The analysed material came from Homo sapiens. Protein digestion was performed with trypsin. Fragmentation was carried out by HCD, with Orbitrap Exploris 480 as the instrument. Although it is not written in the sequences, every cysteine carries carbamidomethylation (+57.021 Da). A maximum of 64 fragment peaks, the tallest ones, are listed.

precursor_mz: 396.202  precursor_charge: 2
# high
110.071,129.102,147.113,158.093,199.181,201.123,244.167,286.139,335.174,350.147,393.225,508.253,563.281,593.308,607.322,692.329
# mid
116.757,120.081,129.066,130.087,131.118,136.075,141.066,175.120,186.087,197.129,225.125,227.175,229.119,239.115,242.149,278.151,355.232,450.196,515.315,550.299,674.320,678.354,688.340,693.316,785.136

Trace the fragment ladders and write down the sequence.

Precursor at m/z 396.202 and 2+, hence neutral mass 790.389 Da.

y ions in order from the C-terminus, measured from water plus a proton (19.018):
y1 147.113: +128.095 = K
y2 278.151: +131.038 = M
y3 335.174: +57.023 = G
y4 450.196: +115.022 = D
y5 563.281: +113.085 = L/I
y6 692.329: +129.048 = E
Step from the final y ion to the whole peptide (MH+): 99.07 = V

Record: peptide VEIDGMK, matched; mass 790.389 Da, calculated. Telling L from I takes more than these masses.

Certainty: 0.99
Peak annotations:
| m/z | ion |
|---|---|
| 129.102 | y1-H2O |
| 130.087 | y1-NH3 |
| 147.113 | y1 |
| 201.123 | a2 |
| 229.119 | b2 |
| 278.151 | y2 |
| 286.139 | int. IDG |
| 335.174 | y3 |
| 450.196 | y4 |
| 563.281 | y5 |
| 674.320 | y6-H2O |
| 692.329 | y6 |